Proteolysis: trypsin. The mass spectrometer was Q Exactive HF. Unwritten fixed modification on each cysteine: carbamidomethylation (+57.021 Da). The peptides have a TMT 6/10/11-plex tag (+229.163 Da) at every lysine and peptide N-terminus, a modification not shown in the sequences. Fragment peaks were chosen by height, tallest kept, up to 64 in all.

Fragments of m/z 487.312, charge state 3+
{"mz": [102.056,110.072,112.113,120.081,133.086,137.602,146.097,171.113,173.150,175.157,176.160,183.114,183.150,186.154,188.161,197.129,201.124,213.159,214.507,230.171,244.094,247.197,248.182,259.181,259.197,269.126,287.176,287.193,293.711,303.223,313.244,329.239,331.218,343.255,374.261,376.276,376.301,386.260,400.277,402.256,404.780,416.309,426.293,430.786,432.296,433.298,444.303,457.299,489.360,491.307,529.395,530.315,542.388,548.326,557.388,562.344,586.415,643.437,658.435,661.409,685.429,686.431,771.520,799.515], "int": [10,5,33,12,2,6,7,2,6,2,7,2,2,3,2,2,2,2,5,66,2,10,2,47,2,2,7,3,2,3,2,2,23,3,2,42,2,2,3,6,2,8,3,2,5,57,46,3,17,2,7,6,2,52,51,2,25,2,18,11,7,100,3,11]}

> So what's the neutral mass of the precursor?
1458.914 Da, which is the difference m/z − 1.00728 multiplied by 3.

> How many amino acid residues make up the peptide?
9 residues long.

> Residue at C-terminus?
K, lysine.

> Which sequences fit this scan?
TLLEILDGK, probability 0.99

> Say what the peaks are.
  376.276 y(1)
  433.298 y(2)
  548.326 y(3)
  661.409 y(4)
  331.218 b(1)
  444.303 b(2)
  557.388 b(3)
  686.431 b(4)
  799.515 b(5)
  530.315 y(3)-H2O
  426.293 b(2)-H2O
  303.223 a(1)
  416.309 a(2)
  529.395 a(3)
  658.435 a(4)
  771.520 a(5)
  102.056 imm E
  230.171 intact tag

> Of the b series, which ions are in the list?
b1, b2, b3, b4 and b5.

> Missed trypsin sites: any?
No.